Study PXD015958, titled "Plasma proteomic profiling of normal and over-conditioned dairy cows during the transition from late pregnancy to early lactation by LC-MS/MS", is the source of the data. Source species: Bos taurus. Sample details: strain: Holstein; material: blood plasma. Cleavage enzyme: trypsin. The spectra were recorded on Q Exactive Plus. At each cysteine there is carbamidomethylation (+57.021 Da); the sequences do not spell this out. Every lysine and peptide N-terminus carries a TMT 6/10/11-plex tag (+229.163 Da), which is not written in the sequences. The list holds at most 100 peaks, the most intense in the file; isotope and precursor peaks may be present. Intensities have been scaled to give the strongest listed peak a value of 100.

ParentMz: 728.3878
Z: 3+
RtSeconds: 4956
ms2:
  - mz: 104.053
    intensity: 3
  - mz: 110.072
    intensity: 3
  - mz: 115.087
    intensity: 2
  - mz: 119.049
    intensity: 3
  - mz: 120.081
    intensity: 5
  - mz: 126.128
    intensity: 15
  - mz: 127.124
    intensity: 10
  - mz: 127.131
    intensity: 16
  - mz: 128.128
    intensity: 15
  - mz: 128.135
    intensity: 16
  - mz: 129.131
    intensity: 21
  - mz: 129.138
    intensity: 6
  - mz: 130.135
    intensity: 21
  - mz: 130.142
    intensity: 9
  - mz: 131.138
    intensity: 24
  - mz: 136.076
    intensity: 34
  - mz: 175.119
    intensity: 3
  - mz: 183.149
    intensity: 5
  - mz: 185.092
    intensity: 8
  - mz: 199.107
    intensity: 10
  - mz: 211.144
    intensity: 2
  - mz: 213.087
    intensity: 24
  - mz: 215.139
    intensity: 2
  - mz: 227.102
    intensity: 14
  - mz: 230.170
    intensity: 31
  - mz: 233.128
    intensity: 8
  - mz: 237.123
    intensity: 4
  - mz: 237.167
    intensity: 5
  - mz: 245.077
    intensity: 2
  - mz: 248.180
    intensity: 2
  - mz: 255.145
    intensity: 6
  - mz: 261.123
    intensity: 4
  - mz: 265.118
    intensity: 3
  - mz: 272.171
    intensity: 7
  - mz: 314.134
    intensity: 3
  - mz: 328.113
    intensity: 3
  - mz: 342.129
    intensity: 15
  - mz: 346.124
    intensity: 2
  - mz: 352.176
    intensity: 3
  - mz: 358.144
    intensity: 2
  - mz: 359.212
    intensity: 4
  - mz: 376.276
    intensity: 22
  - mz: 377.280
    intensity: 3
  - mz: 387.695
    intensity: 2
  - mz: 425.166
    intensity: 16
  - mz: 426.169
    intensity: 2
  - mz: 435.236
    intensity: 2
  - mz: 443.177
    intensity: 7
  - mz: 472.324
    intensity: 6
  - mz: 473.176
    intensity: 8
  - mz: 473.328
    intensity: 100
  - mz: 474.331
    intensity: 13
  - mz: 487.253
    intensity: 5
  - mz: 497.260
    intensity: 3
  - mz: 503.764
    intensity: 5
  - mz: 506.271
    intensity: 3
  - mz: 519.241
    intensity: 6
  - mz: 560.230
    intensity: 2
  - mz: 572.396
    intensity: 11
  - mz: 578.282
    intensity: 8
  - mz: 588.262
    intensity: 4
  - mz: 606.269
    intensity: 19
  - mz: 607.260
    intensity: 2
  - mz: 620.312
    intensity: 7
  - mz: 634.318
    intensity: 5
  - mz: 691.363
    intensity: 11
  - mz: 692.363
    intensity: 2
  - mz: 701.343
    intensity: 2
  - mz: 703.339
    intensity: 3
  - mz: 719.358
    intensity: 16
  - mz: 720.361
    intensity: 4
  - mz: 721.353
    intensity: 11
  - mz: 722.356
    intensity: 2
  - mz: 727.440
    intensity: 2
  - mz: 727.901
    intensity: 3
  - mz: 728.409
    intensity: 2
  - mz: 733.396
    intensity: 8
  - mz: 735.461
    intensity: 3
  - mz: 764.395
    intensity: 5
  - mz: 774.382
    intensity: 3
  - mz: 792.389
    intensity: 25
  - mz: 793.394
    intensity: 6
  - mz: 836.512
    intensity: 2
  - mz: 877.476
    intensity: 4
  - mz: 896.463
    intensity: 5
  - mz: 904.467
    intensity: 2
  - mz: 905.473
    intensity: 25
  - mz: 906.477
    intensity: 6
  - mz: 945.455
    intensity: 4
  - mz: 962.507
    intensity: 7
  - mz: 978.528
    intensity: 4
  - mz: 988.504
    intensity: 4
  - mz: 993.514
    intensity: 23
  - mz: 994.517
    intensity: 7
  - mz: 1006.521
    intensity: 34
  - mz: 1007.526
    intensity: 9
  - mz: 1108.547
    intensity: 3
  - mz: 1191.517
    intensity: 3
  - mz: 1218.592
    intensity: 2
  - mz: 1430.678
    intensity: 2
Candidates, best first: {"PCFSALTPDETYVPK": "firm, 99%"}
Modified residues: only the fixed ones
Elemental formula: C94[13C]8H157N19[15N]2O29S
Mass error: +1.4 ppm
Share of listed intensity explained: 70%
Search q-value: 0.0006
Protein: Albumin (ALB, P02769)
Protein positions: 509-523
Precursor neutral mass: 2182.142 Da
Order not shown by the fragments: P1-C2, P8-D9
Fragment annotation:
473.328	y2
136.076	Imm-Y
1006.521	b7
230.170	intact tag
792.389	b5
905.473	b6
213.087	internal PD
131.138	reporter ion
376.276	y1
129.131	reporter ion
130.135	reporter ion
127.131	reporter ion
128.135	reporter ion
126.128	reporter ion
342.129	internal PDE
128.128	reporter ion
474.331	y2 M+1
721.353	b4
572.396	y3
199.107	internal TP
127.124	reporter ion
1007.526	b7 M+1
130.142	reporter ion
185.092	internal PD-28
443.177	internal TPDE
906.477	b6 M+1
793.394	b5 M+1
129.138	reporter ion
764.395	a5
237.167	y2(2+)
120.081	Imm-F
634.318	b3
487.253	b2
978.528	a7
877.476	a6
237.123	internal TY-28
988.504	b7-18
314.134	internal TPD
328.113	internal DET-18
735.461	y4
774.382	b5-18
703.339	b4-18
265.118	internal TY
377.280	y1 M+1
836.512	y5
1430.678	b11-18
215.139	internal LT
245.077	internal DE
722.356	b4 M+1
346.124	internal DET
1218.592	b9